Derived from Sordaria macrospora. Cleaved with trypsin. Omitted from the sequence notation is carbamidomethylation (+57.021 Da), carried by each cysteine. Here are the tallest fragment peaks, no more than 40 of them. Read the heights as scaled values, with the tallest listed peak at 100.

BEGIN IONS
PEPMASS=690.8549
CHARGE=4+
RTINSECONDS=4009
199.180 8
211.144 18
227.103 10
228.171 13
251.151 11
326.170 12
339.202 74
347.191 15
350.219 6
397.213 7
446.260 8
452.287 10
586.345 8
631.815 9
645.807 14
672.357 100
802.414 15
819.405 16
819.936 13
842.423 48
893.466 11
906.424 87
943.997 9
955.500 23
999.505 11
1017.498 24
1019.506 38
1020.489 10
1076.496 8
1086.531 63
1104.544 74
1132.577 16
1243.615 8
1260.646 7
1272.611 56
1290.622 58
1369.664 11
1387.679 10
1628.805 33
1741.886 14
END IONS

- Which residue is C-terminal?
  Lysine, symbol K.

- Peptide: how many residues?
  The peptide is 24 residues long.

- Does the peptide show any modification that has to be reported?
  Yes, list oxidation on M18.

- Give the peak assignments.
  347.191 is y3, 446.260 is y4, 672.357 is y6, 819.405 is y7, 906.424 is y8, 1019.506 is y9, 1132.577 is y10, 1260.646 is y11, 251.151 is b2, 350.219 is b3, 586.345 is b5, 802.414 is b7, 1017.498 is b9, 1104.544 is b10, 1290.622 is b11, 645.807 is b11++, 1387.679 is b12, 1628.805 is b14, 1741.886 is b15, 842.423 is y8-CH4SO, 1243.615 is y11-NH3, 819.936 is y14-H2O++, 999.505 is b9-H2O, 1086.531 is b10-H2O, 1272.611 is b11-H2O, 1369.664 is b12-H2O, 211.144 is PL internal, 227.103 is PE internal, 326.170 is PEV internal, 339.202 is PLQ internal, 452.287 is PLQI internal

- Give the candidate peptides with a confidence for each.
  LHVHVTDSQSWPLQIISM(+15.99)PEVAEK - very strong

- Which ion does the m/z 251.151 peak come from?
  The peak at m/z 251.151 is assigned to b2, which represents the first 2 residues (LH), charge 1+.